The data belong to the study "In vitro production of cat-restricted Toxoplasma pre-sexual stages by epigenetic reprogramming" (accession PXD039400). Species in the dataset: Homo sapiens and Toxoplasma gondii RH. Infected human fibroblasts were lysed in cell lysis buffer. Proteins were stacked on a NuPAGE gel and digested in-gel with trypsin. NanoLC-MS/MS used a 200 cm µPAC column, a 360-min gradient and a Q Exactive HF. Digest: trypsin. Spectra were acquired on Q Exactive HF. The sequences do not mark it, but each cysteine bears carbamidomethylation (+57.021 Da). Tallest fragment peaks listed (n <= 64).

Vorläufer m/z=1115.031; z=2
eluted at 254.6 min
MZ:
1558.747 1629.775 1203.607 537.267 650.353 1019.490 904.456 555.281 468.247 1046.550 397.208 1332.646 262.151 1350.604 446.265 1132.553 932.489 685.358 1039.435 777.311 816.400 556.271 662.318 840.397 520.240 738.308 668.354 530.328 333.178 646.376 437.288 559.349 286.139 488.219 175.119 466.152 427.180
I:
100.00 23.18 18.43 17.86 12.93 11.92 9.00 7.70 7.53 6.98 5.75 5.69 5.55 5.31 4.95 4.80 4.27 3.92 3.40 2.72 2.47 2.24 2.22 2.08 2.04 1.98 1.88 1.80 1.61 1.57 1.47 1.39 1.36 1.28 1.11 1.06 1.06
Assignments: y(1) = 175.12, int EEAP = 427.18, int LDCV = 488.22, y(4) = 530.33, y(7) = 904.46, y(8) = 1019.49, y(9) = 1132.55, y(10) = 1203.61, y(11) = 1332.65, y(13) = 1558.75, y(14) = 1629.78
Rank 1: AVNGEEAPEEALDCVDEILR
Chance of being right: 90%
PTMs: only the fixed ones | Monoisotopic mass: 2228.0267 Da | Share of listed intensity explained: 61% | Cleavages seen: 9 of 19 | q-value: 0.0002 | Observed mass: 2228.047 Da